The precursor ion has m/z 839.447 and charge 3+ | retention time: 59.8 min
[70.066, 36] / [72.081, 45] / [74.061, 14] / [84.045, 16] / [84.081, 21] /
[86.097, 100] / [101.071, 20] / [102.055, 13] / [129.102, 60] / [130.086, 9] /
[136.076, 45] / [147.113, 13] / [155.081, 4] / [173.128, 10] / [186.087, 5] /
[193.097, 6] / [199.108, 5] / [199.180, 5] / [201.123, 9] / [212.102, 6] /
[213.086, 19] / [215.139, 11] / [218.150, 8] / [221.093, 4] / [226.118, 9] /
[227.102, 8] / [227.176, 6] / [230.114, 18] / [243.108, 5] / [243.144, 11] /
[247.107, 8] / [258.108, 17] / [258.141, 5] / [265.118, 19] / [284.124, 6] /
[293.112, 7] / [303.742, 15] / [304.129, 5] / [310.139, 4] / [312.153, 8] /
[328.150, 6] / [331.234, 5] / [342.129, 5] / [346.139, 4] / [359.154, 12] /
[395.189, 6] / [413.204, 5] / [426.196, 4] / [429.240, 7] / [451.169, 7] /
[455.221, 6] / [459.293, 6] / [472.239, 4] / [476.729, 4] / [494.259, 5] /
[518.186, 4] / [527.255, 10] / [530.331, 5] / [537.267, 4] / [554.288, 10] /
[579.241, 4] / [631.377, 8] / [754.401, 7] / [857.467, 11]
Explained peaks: imm L/I = 86.097 | y(1)-H2O = 129.102 | imm V = 72.081 | imm Y = 136.076 | imm P = 70.066 | imm K-NH3 = 84.081 | imm Q = 101.071 | int. YT = 265.118 | int. PD = 213.086 | int. TQ = 230.114 | int. QE = 258.108 | imm E-H2O = 84.045 | y(1)(2+) = 74.061 | y(1) = 147.113 | imm E = 102.055 | int. TQE = 359.154 | y(8) = 857.467 | b(2) = 243.144 | int. LT = 215.139 | b(5) = 554.288 | y(2)-NH3 = 201.123 | b(2)-NH3 = 226.118 | y(1)-NH3 = 130.086 | int. PE = 227.102 | y(6) = 631.377 | int. PDV = 312.153 | int. YT-H2O = 247.107 | y(2) = 218.150 | b(7) = 754.401 | y(8)(2+) = 429.240 | int. LL = 227.176 | b(4) = 455.221 | int. TPE = 328.150 | y(4) = 459.293 | int. NP = 212.102 | int. GY-CO = 193.097 | y(3) = 331.234 | y(5) = 530.331 | int. TP = 199.108 | int. LL-CO = 199.180 | int. PDVT = 413.204 | int. NPDV = 426.196 | int. TQEL = 472.239 | int. TPE-H2O = 310.139 | int. GY = 221.093 | b(5)-NH3 = 537.267
Match: KNPDVTVGYTQELLTPETAQLAK (prob. 0.99)
PTMs: none | Formula: C111H182N28O38 | Backbone bonds with an ion: 11 of 22 | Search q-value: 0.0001 | Protein's organism: Fructobacillus tropaeoli

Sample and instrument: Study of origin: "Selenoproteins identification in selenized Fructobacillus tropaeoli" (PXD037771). Species of origin: Fructobacillus tropaeoli. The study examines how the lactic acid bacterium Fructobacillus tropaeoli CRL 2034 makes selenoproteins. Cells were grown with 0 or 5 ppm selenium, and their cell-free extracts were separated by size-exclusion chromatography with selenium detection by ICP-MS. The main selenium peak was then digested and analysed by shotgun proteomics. The peptides come from proteins digested with trypsin. Fragmentation by HCD; spectra measured on Q Exactive HF.